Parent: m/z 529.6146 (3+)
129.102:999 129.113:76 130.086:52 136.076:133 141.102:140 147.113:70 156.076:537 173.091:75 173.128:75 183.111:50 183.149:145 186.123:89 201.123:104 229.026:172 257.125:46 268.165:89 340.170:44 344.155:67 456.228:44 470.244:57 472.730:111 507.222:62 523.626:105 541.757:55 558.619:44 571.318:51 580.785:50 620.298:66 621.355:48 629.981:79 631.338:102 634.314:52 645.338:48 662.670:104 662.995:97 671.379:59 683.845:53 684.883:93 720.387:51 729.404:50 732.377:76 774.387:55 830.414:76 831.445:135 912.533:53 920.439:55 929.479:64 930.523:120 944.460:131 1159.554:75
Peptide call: KVTVTNPDTGRYVH (very likely)
PTMs: none; Elemental formula: C69H111N21O22; Calculated monoisotopic mass: 1585.8213 Da; Precursor error: +0.5 ppm; Intensity explained: 25%; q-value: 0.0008; Source protein: Contactin-1 (CNTN1, Q12860); Species: Homo sapiens; Neutral mass: 1585.822 Da; Stretches of unproven order: K1-V4, T5-N6, P7-D8, G10-V13
Labelled peaks: 156.076 y1; 136.076 immonium Y; 944.460 y8; 472.730 y8++; 631.338 y5; 732.377 y6; 129.113 immonium R; 1159.554 y10; 470.244 b9-NH3++

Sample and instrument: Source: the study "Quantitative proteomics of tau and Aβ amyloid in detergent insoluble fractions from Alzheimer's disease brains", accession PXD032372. The origin of the sample is Homo sapiens. Sarkosyl-insoluble pellets from frontal cortex of Alzheimer's disease brains were analysed by quantitative proteomics to measure amyloid-beta and tau peptides and their modifications. All runs are from AD brains; there is no control group. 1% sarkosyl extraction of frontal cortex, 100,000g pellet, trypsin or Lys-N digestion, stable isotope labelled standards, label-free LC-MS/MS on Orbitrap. The sample: material: frontal cortex; clinical group: Alzheimer's disease. Digestion of the proteins employed Lys-N. Instrument: Orbitrap Eclipse, HCD.